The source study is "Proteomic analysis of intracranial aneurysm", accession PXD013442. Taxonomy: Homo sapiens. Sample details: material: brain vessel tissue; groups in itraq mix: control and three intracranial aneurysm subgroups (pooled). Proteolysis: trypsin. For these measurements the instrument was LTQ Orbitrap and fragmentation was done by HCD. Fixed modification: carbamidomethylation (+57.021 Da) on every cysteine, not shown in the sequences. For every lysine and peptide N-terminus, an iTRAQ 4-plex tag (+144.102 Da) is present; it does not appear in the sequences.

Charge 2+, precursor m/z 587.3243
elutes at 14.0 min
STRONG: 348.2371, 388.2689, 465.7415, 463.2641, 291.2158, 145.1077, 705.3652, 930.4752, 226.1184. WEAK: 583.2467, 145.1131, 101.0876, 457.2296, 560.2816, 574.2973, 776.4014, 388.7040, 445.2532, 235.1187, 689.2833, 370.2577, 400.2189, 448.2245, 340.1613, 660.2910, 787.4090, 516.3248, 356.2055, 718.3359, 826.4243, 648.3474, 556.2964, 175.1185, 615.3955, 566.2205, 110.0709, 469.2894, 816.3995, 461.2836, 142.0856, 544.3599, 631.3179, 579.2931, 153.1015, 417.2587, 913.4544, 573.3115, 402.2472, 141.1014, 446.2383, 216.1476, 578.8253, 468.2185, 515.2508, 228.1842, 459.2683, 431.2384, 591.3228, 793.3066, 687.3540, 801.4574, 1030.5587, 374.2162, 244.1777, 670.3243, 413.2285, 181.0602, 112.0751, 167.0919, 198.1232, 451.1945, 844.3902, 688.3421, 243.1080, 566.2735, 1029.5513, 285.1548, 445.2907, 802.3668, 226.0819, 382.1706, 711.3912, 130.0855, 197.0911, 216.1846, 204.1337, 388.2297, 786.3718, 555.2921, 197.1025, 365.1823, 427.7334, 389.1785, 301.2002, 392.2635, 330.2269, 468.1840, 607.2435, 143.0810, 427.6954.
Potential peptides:
1. VPQNQN(deam)GK	99%
Formula: C44[13C]6H84N14[15N]2O16; Monoisotopic mass: 1172.6393 Da; Precursor error: -4.5 ppm; Matched intensity: 56%; Bonds covered: 6 of 7; Protein: Nucleolin (NCL, P19338); Protein positions: 514-521; Measured neutral mass: 1172.634 Da
What each peak is:
145.1077: whole tag
198.1232: int PQ-CO
216.1846: a1
226.1184: int PQ
243.1080: int QN
244.1777: b1
291.2158: y1
330.2269: y2-H2O
340.1613: int PQN
348.2371: y2
445.2532: y3-H2O
446.2383: y3-NH3
457.2296: y7-NH3(2+)
463.2641: y3
465.7415: y7(2+)
468.2185: int PQNQ
469.2894: b3
573.3115: y4-H2O
574.2973: y4-NH3
583.2467: int PQNQN(deam)
591.3228: y4
688.3421: y5-NH3
705.3652: y5
711.3912: b5
816.3995: y6-NH3
826.4243: b6
913.4544: y7-NH3
930.4752: y7